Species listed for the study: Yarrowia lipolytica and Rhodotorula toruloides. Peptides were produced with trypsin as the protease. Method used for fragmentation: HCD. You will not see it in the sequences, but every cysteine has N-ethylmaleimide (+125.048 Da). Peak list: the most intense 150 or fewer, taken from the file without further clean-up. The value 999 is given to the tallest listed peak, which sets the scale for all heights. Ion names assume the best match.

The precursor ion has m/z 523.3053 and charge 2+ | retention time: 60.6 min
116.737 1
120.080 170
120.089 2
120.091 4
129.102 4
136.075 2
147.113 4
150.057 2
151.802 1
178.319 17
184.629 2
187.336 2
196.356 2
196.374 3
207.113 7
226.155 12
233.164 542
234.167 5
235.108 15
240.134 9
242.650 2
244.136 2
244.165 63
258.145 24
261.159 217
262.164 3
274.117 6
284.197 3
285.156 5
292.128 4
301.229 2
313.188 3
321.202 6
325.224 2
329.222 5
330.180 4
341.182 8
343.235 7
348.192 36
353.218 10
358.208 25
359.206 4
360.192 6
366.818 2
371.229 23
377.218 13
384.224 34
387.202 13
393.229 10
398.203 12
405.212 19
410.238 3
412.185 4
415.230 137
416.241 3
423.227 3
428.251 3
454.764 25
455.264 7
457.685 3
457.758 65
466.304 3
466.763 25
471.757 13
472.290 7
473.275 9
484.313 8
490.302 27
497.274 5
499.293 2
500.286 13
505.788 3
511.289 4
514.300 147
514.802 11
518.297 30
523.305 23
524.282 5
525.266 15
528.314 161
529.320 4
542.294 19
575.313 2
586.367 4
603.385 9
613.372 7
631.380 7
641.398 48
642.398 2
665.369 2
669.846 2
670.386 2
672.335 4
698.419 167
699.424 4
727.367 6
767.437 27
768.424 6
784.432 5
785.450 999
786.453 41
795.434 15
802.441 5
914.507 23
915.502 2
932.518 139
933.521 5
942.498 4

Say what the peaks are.
immonium F = 120.080 | y1-H2O = 129.102 | y1 = 147.113 | FS-CO internal = 207.113 | y2-H2O = 226.155 | a2 = 233.164 | a2+i = 234.167 | FS internal = 235.108 | SGL-H2O internal = 240.134 | y2 = 244.165 | SGL internal = 258.145 | b2 = 261.159 | b2+i = 262.164 | FSG-H2O internal = 274.117 | GLI internal = 284.197 | IGN internal = 285.156 | FSG internal = 292.128 | y6²⁺ = 321.202 | b3-H2O = 330.180 | y3-NH3 = 341.182 | b3 = 348.192 | y3 = 358.208 | SGLI internal = 371.229 | a4 = 377.218 | y8-H2O²⁺ = 384.224 | b4-H2O = 387.202 | y8²⁺ = 393.229 | y4-NH3 = 398.203 | b4 = 405.212 | y4 = 415.230 | y9-H2O²⁺ = 457.758 | y9²⁺ = 466.763 | a5 = 490.302 | b5-H2O = 500.286 | y5-NH3 = 511.289 | prec-H2O²⁺ = 514.300 | prec-H2O²⁺+i = 514.802 | b5 = 518.297 | prec²⁺ = 523.305 | y5 = 528.314 | y5+i = 529.320 | a6 = 603.385 | b6-H2O = 613.372 | b6 = 631.380 | y6 = 641.398 | y6+i = 642.398 | b7-H2O = 670.386 | y7 = 698.419 | y7+i = 699.424 | y8-H2O = 767.437 | y8-NH3 = 768.424 | b8-H2O = 784.432 | y8 = 785.450 | y8+i = 786.453 | b8 = 802.441 | y9-H2O = 914.507 | y9-H2O+i = 915.502 | y9 = 932.518 | y9+i = 933.521

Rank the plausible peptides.
1. LFSGLIGNPK | 99%

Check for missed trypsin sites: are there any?
Missed cleavages: none.

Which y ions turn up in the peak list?
y1, y2, y3, y4, y5, y6, y7, y8 and y9.